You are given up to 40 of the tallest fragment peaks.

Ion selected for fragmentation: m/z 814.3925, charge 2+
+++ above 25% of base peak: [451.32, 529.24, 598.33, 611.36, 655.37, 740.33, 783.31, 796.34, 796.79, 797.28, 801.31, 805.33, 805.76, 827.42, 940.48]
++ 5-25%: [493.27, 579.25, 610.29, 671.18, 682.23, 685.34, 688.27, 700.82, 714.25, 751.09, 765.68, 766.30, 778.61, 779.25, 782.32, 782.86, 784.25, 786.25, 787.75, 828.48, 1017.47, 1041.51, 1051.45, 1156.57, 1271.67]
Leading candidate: NLEDDTLSEC(cam)K(tmtpro) (confidence 0.99)
Chemical formula: C60[13C]7H111N15[15N]2O27S | Error: -1.7 ppm | Intensity explained: 49% | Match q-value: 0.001 | Organism: Homo sapiens | Order taken from the database: N1-L2
Fragment matches: 451.32 is y1 | 579.25 is y7^2 | 611.36 is y2 | 671.18 is b6-NH3 | 688.27 is b6 | 700.82 is y9^2 | 740.33 is y3 | 783.31 is b7-H2O | 784.25 is b7-H2O 13C | 801.31 is b7 | 805.33 is precursor-H2O^2 | 827.42 is y4 | 828.48 is y4 13C | 940.48 is y5 | 1017.47 is b9 | 1041.51 is y6 | 1156.57 is y7 | 1271.67 is y8

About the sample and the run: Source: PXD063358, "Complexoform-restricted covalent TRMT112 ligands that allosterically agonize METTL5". The sample was taken from Homo sapiens. Chemical proteomic (activity-based protein profiling) study of bicyclopyrrolidine acrylamide stereoprobes to find proteins they engage stereoselectively in human cancer cells, leading to a TRMT112 ligand that acts only in the METTL5 complex. These runs are fractions of one TMT multiplex from protein-directed ABPP in Ramos cells pretreated with non-alkyne competitors or DMSO and then with stereomatched alkyne probes. Protease for the digest: trypsin. Fragmentation used: CID. Fragment tolerance: 0.5 m/z.